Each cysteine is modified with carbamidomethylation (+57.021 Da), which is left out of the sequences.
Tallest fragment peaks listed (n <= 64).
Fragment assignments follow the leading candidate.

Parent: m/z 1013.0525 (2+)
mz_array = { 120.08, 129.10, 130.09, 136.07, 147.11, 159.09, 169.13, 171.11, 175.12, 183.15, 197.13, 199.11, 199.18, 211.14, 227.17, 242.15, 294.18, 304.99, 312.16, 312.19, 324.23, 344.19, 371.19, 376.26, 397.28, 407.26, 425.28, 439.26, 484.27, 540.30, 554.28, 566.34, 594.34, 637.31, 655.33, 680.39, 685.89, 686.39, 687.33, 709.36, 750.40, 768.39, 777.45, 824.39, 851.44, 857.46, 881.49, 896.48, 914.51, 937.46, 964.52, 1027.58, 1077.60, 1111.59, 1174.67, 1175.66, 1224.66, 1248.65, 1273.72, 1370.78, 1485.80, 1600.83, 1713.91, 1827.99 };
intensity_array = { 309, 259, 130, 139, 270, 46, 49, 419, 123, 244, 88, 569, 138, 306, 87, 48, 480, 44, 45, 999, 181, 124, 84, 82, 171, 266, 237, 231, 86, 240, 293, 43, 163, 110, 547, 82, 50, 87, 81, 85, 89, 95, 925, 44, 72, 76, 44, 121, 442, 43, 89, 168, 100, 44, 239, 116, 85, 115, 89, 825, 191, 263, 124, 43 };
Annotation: 312.19: b3; 777.45: y7; 1370.78: y12; 199.11: b2; 655.33: b6; 294.18: y2; 914.51: y8; 171.11: a2; 120.08: immonium F; 211.14: internal PL; 554.28: internal PLLDD; 147.11: y1; 407.26: y3; 1600.83: y14; 129.10: y1-H2O; 183.15: internal PL-CO; 540.30: b5; 1174.67: y10; 425.28: b4; 439.26: internal PLLD; 1485.80: y13; 324.23: internal PLL; 397.28: a4; 1027.58: y9; 594.34: internal PVFIH; 199.18: internal LL-CO; 130.09: y1-NH3; 344.19: internal PVF; 1713.91: y15; 1248.65: b11; 637.31: b6-H2O; 1273.72: y11; 197.13: internal PV; 227.17: internal LL; 484.27: internal PSSVL; 371.19: internal PSSV; 680.39: y6; 857.46: y15 2+; 851.44: b8; 685.89: y12 2+; 169.13: internal PV-CO; 1111.59: b10
Match: TPLLDDPVFIHPSSVLFK
Confidence: 99%
Lower-ranked matches: -
Molecular formula: C97H149N21O26; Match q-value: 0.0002; Protein: DEAH (Asp-Glu-Ala-His) box polypeptide 37 (Dhx37, Q6NZL1); Protein positions: 950-967; Organism: Mus musculus

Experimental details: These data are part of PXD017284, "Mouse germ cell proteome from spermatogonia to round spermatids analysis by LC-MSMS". The sample is from Mus musculus. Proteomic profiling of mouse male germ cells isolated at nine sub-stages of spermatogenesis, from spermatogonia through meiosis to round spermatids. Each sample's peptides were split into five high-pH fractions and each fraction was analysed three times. Recorded for this sample: material: male germ cells; fraction: fraction 4. The sample was digested using trypsin. Acquired on Q Exactive HF with HCD.